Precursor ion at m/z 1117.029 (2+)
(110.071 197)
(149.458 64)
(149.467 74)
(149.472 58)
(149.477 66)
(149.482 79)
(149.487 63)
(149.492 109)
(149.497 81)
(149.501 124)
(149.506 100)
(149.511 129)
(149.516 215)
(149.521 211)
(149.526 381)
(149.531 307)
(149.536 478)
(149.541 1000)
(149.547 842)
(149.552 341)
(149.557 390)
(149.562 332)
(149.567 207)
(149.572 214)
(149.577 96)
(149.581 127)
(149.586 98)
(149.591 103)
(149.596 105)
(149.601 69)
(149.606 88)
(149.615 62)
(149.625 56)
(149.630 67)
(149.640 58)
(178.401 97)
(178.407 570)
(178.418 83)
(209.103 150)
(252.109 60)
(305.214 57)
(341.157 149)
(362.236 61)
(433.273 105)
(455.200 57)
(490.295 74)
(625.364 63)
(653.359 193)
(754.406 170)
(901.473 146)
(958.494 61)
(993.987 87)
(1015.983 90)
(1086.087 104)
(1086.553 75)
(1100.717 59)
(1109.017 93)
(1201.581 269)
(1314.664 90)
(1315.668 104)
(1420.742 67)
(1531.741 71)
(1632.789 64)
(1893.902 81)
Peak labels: y3 (341.157), y4 (455.200), b1 (362.236), b2 (433.273), b3 (490.295), b4 (653.359), b5 (754.406), b6 (901.473), b7 (958.494), b8 (1086.553), b9 (1201.581), b10 (1314.664), a4 (625.364), immonium H (110.071), tag ion (305.214), b10 13C (1315.668)
Top candidate: (+304.21)-GAGYTFGQDISETFNHAN
Chance of being right: 0.99
Explained intensity: 18%
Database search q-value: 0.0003
Neutral mass: 2232.043 Da
Termini: one end was not made by the enzyme

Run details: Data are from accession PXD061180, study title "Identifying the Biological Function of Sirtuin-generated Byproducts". Sampled organism(s): Homo sapiens. Conditions of this sample: strain: HCT116; material: cell lysate; extract: soluble fraction after 48-58 °C heat gradient; multiplexed treatments: water control, O-acetyl-ADP-ribose, ADP-ribose, nicotinamide, NAD, AMP (1 mM each). Enzyme: trypsin. For these measurements the instrument was Orbitrap Fusion Lumos and fragmentation was done by HCD.